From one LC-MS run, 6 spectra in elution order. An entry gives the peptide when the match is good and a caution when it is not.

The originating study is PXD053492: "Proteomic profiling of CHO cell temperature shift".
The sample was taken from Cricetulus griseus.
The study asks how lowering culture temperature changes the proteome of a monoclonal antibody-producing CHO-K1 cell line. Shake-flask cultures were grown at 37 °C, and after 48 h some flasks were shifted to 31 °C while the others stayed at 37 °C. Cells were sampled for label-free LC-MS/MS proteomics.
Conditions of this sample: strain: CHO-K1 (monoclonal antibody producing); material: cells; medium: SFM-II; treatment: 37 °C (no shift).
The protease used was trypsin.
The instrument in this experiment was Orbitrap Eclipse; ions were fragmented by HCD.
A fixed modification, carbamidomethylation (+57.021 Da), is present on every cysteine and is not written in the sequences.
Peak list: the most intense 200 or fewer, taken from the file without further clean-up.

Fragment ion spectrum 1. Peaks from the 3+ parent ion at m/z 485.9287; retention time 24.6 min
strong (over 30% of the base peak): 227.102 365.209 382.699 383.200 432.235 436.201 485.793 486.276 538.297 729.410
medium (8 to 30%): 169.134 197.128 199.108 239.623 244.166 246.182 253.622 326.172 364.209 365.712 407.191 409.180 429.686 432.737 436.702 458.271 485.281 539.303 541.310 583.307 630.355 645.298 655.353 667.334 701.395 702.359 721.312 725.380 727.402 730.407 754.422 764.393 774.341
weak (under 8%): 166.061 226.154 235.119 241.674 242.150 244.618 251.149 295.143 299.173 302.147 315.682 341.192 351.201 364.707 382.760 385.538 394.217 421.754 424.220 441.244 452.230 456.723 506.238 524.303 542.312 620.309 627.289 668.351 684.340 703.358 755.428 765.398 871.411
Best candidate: HPSSPPVVNTVHGK [fairly confident]
Intensity explained: 10%
Assigned peaks:
- b_2, 235.119
- b_5-H2O++, 244.618
- b_5++, 253.622
- b_6++, 302.147
- y_3, 341.192
- b_4, 409.180
- b_5, 506.238
- y_10++, 524.303
- y_5, 541.310
- y_5 iso1, 542.312
- y_6, 655.353
- b_7-H2O, 684.340
- b_7, 702.359
- b_7 iso1, 703.358
- y_7, 754.422
- y_7 iso1, 755.428

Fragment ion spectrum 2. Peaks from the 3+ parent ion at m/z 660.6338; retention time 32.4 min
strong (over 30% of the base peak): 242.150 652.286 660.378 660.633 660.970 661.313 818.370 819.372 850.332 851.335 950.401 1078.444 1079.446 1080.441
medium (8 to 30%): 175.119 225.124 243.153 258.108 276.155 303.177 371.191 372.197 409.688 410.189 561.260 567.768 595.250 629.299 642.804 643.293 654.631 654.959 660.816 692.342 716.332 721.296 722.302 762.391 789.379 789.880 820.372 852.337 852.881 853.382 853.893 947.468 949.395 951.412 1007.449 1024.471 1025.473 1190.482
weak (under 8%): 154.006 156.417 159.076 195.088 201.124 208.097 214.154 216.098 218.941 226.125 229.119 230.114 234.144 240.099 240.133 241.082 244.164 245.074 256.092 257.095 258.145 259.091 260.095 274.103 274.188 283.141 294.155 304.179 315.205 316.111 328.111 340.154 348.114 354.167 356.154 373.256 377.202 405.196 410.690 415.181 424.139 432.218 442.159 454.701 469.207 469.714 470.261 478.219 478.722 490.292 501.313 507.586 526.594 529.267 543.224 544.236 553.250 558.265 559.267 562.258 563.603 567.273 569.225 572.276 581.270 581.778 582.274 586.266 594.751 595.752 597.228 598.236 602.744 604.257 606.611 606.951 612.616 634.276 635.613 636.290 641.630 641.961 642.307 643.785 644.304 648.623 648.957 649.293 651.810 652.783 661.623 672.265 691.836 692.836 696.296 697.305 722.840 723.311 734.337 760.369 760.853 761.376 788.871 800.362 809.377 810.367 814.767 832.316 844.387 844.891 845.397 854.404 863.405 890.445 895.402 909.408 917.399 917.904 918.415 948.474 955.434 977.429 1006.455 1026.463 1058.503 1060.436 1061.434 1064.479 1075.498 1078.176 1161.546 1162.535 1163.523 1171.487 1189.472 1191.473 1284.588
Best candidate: GSEEGHVLSQHPGQMEEK selected as M+1 [fairly confident]
Intensity explained: 20%
Assigned peaks:
- b_3-H2O, 256.092
- b_3-H2O iso1, 257.095
- y_2-H2O, 258.145
- b_3, 274.103
- y_2, 276.155
- y_3, 405.196
- y_7++, 409.688
- y_7++ iso1, 410.189
- y_7++ iso2, 410.690
- b_5-H2O, 442.159
- y_8-H2O++, 469.207
- y_8++, 478.219
- y_8++ iso1, 478.722
- b_11++, 581.270
- b_6, 597.228
- b_6 iso1, 598.236
- y_11++, 642.307
- y_11++ iso1, 642.804
- precursor-NH3+++, 654.631
- precursor-NH3+++ iso1, 654.959
- y_12++, 691.836
- y_12++ iso1, 692.342
- b_7, 696.296
- b_7 iso1, 697.305
- y_13++, 760.369
- y_14++, 788.871
- y_14++ iso1, 789.379
- y_14++ iso2, 789.880
- y_7-H2O, 800.362
- b_8, 809.377
- y_7, 818.370
- y_7 iso1, 819.372
- y_7 iso2, 820.372
- y_15-H2O++, 844.387
- y_15-H2O++ iso1, 844.891
- y_15-H2O++ iso2, 845.397
- y_16-NH3++, 909.408
- y_8, 955.434
- b_10-H2O, 1006.455
- b_10-NH3, 1007.449
- b_10, 1024.471
- b_10 iso1, 1025.473
- b_11, 1161.546

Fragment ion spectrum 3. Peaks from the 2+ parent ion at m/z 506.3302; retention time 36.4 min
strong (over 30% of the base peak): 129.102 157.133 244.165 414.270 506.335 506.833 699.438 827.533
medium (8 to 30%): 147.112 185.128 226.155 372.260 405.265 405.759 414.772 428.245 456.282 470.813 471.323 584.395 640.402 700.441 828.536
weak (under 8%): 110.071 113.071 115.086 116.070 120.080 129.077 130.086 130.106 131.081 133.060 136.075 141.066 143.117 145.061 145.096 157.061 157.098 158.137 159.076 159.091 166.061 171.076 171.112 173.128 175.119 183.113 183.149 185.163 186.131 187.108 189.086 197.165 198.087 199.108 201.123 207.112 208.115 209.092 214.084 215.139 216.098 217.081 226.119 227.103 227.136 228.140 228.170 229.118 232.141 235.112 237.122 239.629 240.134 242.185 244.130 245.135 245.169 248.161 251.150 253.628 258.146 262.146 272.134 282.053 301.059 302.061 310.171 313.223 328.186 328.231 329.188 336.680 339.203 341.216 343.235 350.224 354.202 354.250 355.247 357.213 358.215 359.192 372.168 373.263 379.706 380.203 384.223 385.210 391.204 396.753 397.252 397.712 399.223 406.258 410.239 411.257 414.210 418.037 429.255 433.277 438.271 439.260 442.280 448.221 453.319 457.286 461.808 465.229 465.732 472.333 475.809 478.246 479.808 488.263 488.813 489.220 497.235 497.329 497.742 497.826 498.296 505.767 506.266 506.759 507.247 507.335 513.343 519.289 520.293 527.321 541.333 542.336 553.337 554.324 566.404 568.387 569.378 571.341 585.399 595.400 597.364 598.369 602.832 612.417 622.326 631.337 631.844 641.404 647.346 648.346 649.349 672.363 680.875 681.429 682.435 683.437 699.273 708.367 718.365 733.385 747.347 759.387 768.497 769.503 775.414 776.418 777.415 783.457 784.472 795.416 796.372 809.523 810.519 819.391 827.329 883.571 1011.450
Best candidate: AIKDLVKPK [tentative]; alternatively AIKDIVKPK [tentative]
Assigned peaks for the leading candidate:
- y_1-H2O, 129.102
- y_1-NH3, 130.086
- y_1-H2O iso1, 130.106
- y_1, 147.112
- a_2, 157.133
- a_2 iso1, 158.137
- b_2, 185.128
- b_2 iso1, 186.131
- int(DL-CO), 201.123
- y_2-H2O, 226.155
- y_2-NH3, 227.136
- int(VK), 228.170
- int(DL), 229.118
- int(IK), 242.185
- int(KD), 244.130
- y_2, 244.165
- int(KD) iso1, 245.135
- y_2 iso1, 245.169
- b_3, 313.223
- int(DLV), 328.186
- int(DLV) iso1, 329.188
- y_6-H2O++, 341.216
- y_6++, 350.224
- y_3-H2O, 354.250
- int(IKD), 357.213
- int(IKD) iso1, 358.215
- y_3, 372.260
- y_3 iso1, 373.263
- y_7-H2O++, 405.265
- y_7-NH3++, 405.759
- y_7-NH3++ iso1, 406.258
- b_4-H2O, 410.239
- y_7++, 414.270
- y_7++ iso1, 414.772
- b_4, 428.245
- b_8++, 433.277
- y_4-H2O, 453.319
- int(KDLV), 456.282
- int(KDLV) iso1, 457.286
- y_8-H2O++, 461.808
- y_8++, 470.813
- y_4, 471.323
- precursor-H2O++, 497.329
- precursor-H2O++ iso1, 497.826
- b_5, 541.333
- b_5 iso1, 542.336
- b_6, 640.402
- b_6 iso1, 641.404
- y_6-H2O, 681.429
- y_6-H2O iso1, 682.435
- y_6-H2O iso2, 683.437
- y_6, 699.438
- y_6 iso1, 700.441
- b_7, 768.497
- b_7 iso1, 769.503
- y_7-H2O, 809.523
- y_7-H2O iso1, 810.519
- y_7, 827.533
- y_7 iso1, 828.536

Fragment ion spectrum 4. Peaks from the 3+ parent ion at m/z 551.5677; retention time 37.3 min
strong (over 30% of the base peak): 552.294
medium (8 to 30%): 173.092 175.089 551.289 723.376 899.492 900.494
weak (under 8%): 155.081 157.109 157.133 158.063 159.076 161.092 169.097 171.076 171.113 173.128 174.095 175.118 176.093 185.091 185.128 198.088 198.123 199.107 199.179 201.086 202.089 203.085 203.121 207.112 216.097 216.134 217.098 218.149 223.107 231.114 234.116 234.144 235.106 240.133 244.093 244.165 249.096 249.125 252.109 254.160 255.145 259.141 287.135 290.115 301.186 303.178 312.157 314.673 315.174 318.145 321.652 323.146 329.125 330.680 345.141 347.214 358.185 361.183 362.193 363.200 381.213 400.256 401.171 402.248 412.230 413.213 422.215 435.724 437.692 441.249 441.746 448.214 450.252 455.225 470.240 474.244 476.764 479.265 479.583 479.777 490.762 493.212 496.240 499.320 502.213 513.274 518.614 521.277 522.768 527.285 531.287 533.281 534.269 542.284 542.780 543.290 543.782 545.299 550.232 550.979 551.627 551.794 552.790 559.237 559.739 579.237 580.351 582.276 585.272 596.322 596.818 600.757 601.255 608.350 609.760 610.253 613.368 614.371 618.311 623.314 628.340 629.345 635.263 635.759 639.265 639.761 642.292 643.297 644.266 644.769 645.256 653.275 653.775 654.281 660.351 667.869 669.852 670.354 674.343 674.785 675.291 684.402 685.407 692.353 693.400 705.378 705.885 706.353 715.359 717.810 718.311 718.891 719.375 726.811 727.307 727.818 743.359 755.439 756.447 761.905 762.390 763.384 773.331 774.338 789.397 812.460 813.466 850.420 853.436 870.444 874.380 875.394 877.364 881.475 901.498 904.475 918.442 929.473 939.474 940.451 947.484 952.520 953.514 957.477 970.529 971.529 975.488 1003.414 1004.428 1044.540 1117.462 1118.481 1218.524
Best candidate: AEFSTNETMGHSADR [confident]
Intensity explained: 17%
Assigned peaks:
- y_1-H2O, 157.109
- a_2, 173.092
- a_2 iso1, 174.095
- y_1, 175.118
- b_2, 201.086
- b_2 iso1, 202.089
- y_4-NH3++, 216.097
- int(TMG), 290.115
- y_6++, 321.652
- int(TNE), 345.141
- y_3, 361.183
- y_8++, 437.692
- y_4, 448.214
- y_9-H2O++, 493.212
- y_9++, 502.213
- y_10++, 559.237
- y_10++ iso1, 559.739
- y_5, 585.272
- y_11-H2O++, 600.757
- y_11-H2O++ iso1, 601.255
- y_11++, 609.760
- y_6, 642.292
- y_6 iso1, 643.297
- y_12-H2O++, 644.266
- y_12-H2O++ iso1, 644.769
- y_12++, 653.275
- y_12++ iso1, 653.775
- y_12++ iso2, 654.281
- y_13-H2O++, 717.810
- y_13++, 726.811
- y_13++ iso1, 727.307
- y_7, 773.331
- y_7 iso1, 774.338
- y_8, 874.380
- y_9, 1003.414
- y_10, 1117.462

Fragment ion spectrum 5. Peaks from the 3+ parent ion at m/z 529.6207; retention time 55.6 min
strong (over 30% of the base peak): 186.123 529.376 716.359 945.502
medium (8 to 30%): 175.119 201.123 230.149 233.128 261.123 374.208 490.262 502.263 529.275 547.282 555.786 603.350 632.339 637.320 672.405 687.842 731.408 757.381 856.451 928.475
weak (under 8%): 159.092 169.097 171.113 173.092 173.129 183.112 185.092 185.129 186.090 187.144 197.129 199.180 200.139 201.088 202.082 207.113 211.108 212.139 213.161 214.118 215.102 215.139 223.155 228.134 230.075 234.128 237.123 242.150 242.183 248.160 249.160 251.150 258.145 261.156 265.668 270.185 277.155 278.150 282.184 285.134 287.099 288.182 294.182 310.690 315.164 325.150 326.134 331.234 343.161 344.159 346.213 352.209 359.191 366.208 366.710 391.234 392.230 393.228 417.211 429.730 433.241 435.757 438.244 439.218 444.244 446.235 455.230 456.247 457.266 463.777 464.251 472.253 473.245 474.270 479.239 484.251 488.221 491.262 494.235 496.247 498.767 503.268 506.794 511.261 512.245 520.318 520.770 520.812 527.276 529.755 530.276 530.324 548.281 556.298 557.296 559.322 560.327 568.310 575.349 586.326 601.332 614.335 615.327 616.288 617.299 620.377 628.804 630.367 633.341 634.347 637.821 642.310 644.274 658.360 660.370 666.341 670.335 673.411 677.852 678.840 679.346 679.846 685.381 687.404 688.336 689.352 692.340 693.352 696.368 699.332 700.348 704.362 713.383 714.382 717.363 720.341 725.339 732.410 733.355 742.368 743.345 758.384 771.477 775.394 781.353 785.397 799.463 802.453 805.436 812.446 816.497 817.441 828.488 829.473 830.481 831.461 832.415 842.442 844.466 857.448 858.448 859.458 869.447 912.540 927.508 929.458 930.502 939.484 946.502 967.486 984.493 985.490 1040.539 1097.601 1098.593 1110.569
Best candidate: TKPYIQVD[Dehydrated]IGGGQTK [tentative]
Assigned peaks:
- b_2-H2O, 212.139
- int(IGG), 228.134
- b_2, 230.149
- b_4-NH3++, 237.123
- y_2, 248.160
- int(QVD[Dehydrated]), 325.150
- int(GGQT), 344.159
- y_3-NH3, 359.191
- b_6++, 366.208
- b_6++ iso1, 366.710
- int(PYI), 374.208
- y_4, 433.241
- b_8++, 464.251
- b_4-H2O, 472.253
- b_4-NH3, 473.245
- y_10-NH3++, 484.251
- b_4, 490.262
- b_4 iso1, 491.262
- int(PYIQ), 502.263
- int(PYIQ) iso1, 503.268
- y_6, 547.282
- y_6 iso1, 548.281
- b_5-NH3, 586.326
- int(PYIQV), 601.332
- b_5, 603.350
- y_7, 660.370
- b_6, 731.408
- b_6 iso1, 732.410
- y_8, 757.381
- y_8 iso1, 758.384
- b_7, 830.481
- y_9, 856.451
- y_9 iso1, 857.448
- y_9 iso2, 858.448
- y_10-NH3, 967.486
- b_10, 1097.601

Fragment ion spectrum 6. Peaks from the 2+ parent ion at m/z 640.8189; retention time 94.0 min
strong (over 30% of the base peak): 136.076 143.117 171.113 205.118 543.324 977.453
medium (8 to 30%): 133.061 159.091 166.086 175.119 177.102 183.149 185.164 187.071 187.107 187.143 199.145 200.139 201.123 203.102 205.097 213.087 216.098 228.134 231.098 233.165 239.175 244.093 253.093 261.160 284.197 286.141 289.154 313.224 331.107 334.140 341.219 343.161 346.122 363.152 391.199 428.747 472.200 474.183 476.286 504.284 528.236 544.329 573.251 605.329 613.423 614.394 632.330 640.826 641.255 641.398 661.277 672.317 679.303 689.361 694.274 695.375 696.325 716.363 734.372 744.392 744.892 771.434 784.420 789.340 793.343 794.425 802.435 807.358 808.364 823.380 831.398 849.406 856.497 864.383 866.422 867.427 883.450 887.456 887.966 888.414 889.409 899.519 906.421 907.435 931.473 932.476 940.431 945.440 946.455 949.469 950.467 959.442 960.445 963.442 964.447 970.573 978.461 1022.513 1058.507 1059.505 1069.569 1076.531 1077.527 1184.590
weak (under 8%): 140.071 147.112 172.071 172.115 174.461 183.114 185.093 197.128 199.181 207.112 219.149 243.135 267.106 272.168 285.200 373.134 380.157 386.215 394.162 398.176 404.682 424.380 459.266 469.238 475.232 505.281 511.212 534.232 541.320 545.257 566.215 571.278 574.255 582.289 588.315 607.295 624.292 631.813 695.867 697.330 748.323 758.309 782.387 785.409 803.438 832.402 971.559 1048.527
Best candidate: GILGYTEDQVVS [confident]
Intensity explained: 37%
Assigned peaks:
- immonium Y, 136.076
- a_2, 143.117
- b_2, 171.113
- b_2 iso1, 172.115
- y_2-H2O, 187.107
- y_2, 205.118
- b_3, 284.197
- b_3 iso1, 285.200
- a_4, 313.224
- b_4, 341.219
- int(DQV), 343.161
- int(TED), 346.122
- int(EDQ), 373.134
- int(YTE), 394.162
- int(TEDQ), 474.183
- a_5, 476.286
- b_5, 504.284
- b_6, 605.329
- precursor-H2O++, 631.813
- precursor++, 640.826
- b_7-H2O, 716.363
- b_7, 734.372
- b_8-H2O, 831.398
- b_8-H2O iso1, 832.402
- b_8, 849.406
- y_8, 940.431
- a_9, 949.469
- a_9 iso1, 950.467
- b_9-H2O, 959.442
- b_9-H2O iso1, 960.445
- b_9, 977.453
- b_9 iso1, 978.461
- a_10, 1048.527
- b_10-H2O, 1058.507
- b_10-H2O iso1, 1059.505
- b_10, 1076.531
- b_10 iso1, 1077.527